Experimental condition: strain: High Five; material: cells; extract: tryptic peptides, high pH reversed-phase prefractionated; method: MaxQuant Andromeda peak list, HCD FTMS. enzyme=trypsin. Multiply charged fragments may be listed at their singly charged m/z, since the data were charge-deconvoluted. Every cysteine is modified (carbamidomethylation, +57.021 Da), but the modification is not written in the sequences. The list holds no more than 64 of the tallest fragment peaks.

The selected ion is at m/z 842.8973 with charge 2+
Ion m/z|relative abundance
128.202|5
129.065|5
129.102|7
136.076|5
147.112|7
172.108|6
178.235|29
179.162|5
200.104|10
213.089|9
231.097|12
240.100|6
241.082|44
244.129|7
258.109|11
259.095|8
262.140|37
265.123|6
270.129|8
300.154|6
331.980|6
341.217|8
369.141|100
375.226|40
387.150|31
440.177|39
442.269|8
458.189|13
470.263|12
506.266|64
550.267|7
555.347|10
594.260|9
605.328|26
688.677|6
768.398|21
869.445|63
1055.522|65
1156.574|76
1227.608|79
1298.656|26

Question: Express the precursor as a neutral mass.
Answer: Evaluating 2 × (m/z − 1.00728) gives 1683.780 Da.

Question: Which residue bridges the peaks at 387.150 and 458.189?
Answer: The spacing comes out at 71.039. That corresponds to alanine (A), residue mass 71.037.

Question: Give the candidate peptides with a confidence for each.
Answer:
1. EEQAATWTYVMLDK 99%

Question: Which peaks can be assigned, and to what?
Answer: 129.10 is y1-H2O, 136.08 is imm. Y, 147.11 is y1, 172.11 is internal-QA-CO, 200.10 is internal-QA, 231.10 is a2, 240.10 is internal-EQ-H2O, 241.08 is b2-H2O, 244.13 is y2-H2O, 258.11 is internal-EQ, 259.10 is b2, 262.14 is y2, 369.14 is b3-H2O, 375.23 is y3, 387.15 is b3, 440.18 is b4-H2O, 458.19 is b4, 506.27 is y4, 550.27 is internal-WTYV, 605.33 is y5, 768.40 is y6, 869.45 is y7, 1055.52 is y8, 1156.57 is y9, 1227.61 is y10, 1298.66 is y11